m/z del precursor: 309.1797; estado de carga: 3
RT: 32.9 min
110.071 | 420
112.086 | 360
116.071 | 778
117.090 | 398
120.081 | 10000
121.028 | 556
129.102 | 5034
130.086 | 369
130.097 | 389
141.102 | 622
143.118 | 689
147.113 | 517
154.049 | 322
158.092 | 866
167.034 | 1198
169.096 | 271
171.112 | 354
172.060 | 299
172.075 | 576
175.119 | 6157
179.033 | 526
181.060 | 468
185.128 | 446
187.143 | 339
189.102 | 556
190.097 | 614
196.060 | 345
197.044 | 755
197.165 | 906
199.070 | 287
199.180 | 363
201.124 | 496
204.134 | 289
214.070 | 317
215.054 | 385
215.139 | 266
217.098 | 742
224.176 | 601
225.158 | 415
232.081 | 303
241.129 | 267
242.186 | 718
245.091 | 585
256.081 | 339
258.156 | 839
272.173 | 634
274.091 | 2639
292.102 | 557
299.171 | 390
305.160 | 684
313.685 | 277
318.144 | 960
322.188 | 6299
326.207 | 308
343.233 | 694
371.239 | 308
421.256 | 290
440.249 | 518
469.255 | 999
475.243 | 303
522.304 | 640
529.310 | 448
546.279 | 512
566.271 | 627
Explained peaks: 175.119 [y1] | 322.188 [y2] | 469.255 [y3] | 242.186 [b2] | 343.233 [b3] | 158.092 [y1-NH3] | 305.160 [y2-NH3] | 566.271 [y4-NH3] | 224.176 [b2-H2O] | 225.158 [b2-NH3] | 326.207 [b3-NH3] | 440.249 [b4-NH3] | 187.143 [IT-CO internal] | 215.139 [IT internal] | 112.086 [imm R-NH3] | 120.081 [imm F]
What it could be: {"KITNFFR": "99%"}
Modifications: none
Calculated mass: 924.5181 Da
Precursor mass error: -0.9 ppm
Share of listed intensity explained: 49%
Backbone bonds with an ion: 5 of 6
Protein: Caspase-3 (CASP3, P42574)
Protein positions: 138-144
Protein's organism: Homo sapiens
Order taken from the database: K1-I2

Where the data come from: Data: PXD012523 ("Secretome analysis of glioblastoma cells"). Taxon: Homo sapiens. Conditions of this sample: strain: LN308 glioblastoma cell line; material: conditioned medium (secretome); medium: serum-free DMEM; extract: ethanol-precipitated proteins, tryptic digest. The enzyme used for digestion was trypsin. Instrument: Q Exactive (fragmentation by HCD).